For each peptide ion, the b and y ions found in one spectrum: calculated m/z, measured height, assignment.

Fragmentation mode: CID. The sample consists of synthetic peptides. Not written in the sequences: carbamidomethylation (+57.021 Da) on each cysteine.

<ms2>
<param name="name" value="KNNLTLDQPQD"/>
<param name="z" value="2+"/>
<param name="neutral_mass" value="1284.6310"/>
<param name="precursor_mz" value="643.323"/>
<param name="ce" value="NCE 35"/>
<mz_array>243.145 262.103 286.164 357.188 359.156 400.219 464.248 470.272 487.215 512.775 571.320 576.804 602.242 684.404 715.326 799.431 816.373 927.489 929.457 1024.542 1043.500 1152.601 1157.543</mz_array>
<intensity_array>1 5 1 2 74 1 1 22 18 1 19 36 15 31 20 40 29 100 5 5 2 1 1</intensity_array>
<ion>"b2" "y2" "b5++" "b3" "y3" "b7++" "b8++" "b4" "y4" "b9++" "b5" "b10++" "y5" "b6" "y6" "b7" "y7" "b8" "y8" "b9" "y9" "b10" "y10"</ion>
</ms2>

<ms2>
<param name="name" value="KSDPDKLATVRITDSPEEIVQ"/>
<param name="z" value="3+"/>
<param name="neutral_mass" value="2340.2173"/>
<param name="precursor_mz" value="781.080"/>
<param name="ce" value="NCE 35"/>
<mz_array>246.145 272.124 331.161 336.172 359.229 428.214 428.232 488.271 528.290 543.241 606.341 617.314 643.833 662.883 671.336 693.367 713.407 714.367 743.891 770.920 784.420 801.399 814.436 835.952 855.457 916.426 927.484 956.505 957.513 992.005 1006.039 1017.474 1048.547 1055.573 1063.552 1098.081 1107.068 1130.558 1211.674 1286.659 1324.758 1425.806 1540.833</mz_array>
<intensity_array>3 1 1 1 1 1 1 1 1 1 2 1 1 3 2 6 2 4 3 8 1 2 5 1 1 1 5 1 1 31 4 1 76 1 1 100 2 1 1 1 1 1 1</intensity_array>
<ion>"y2" "b5++" "b3" "b6++" "y3" "b4" "b8++" "y4" "b10++" "b5" "b11++" "y5" "y11++" "b12++" "b6" "y12++" "b13++" "y6" "y13++" "b14++" "b7" "y7" "b15++" "y15++" "b8" "y8" "b17++" "b9" "y17++" "b18++" "y18++" "y9" "b19++" "b10" "y19++" "b20++" "y20++" "y10" "b11" "y11" "b12" "b13" "b14"</ion>
</ms2>

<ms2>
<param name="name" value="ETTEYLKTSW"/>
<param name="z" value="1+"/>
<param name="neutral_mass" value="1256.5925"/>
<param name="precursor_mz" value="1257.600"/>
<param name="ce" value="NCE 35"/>
<mz_array>393.177 461.188 521.272 624.251 634.356 737.335 797.419 865.430 926.462 966.478 1027.510 1053.510 1128.557</mz_array>
<intensity_array>1 3 41 17 23 35 21 14 5 100 11 76 7</intensity_array>
<ion>"y3" "b4" "y4" "b5" "y5" "b6" "y6" "b7" "y7" "b8" "y8" "b9" "y9"</ion>
</ms2>

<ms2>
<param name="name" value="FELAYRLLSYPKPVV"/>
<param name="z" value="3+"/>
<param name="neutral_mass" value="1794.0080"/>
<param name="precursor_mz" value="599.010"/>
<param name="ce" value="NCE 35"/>
<mz_array>217.155 270.181 277.118 314.207 351.713 390.202 395.229 442.302 447.248 461.239 503.790 508.313 539.355 547.306 586.364 624.303 628.837 667.895 677.364 702.419 703.414 741.411 759.956 780.404 789.451 824.477 839.472 893.488 902.535 1006.572 1015.619 1093.604 1256.667</mz_array>
<intensity_array>1 1 18 2 2 8 1 2 4 2 7 2 24 6 4 1 8 22 1 5 19 1 100 1 18 6 45 4 1 3 1 3 4</intensity_array>
<ion>"y2" "y5++" "b2" "y3" "y6++" "b3" "y7++" "y4" "b7++" "b4" "b8++" "y9++" "y5" "b9++" "y10++" "b5" "b10++" "y11++" "b11++" "y6" "y12++" "b12++" "y13++" "b6" "y7" "y14++" "b14++" "b7" "y8" "b8" "y9" "b9" "b10"</ion>
</ms2>

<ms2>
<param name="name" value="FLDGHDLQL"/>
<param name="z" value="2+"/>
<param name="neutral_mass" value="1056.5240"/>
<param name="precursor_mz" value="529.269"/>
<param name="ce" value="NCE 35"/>
<mz_array>260.160 261.160 313.169 343.151 373.245 376.187 399.693 433.208 463.722 488.271 570.267 625.330 682.352 685.294 797.379 798.378 910.463 926.437</mz_array>
<intensity_array>4 10 1 1 1 4 2 1 100 1 2 1 3 4 24 23 2 25</intensity_array>
<ion>"y2" "b2" "y5++" "b6++" "y3" "b3" "b7++" "b4" "b8++" "y4" "b5" "y5" "y6" "b6" "y7" "b7" "y8" "b8"</ion>
</ms2>

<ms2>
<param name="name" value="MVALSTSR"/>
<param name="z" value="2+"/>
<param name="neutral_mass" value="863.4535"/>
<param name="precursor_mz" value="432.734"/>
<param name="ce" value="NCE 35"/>
<mz_array>175.119 231.116 262.151 282.161 302.153 317.680 363.199 367.214 415.237 450.231 502.269 563.315 603.317 634.352 690.349 733.420</mz_array>
<intensity_array>1 34 2 1 13 1 6 1 17 29 3 17 1 100 1 6</intensity_array>
<ion>"y1" "b2" "y2" "y5++" "b3" "y6++" "y3" "y7++" "b4" "y4" "b5" "y5" "b6" "y6" "b7" "y7"</ion>
</ms2>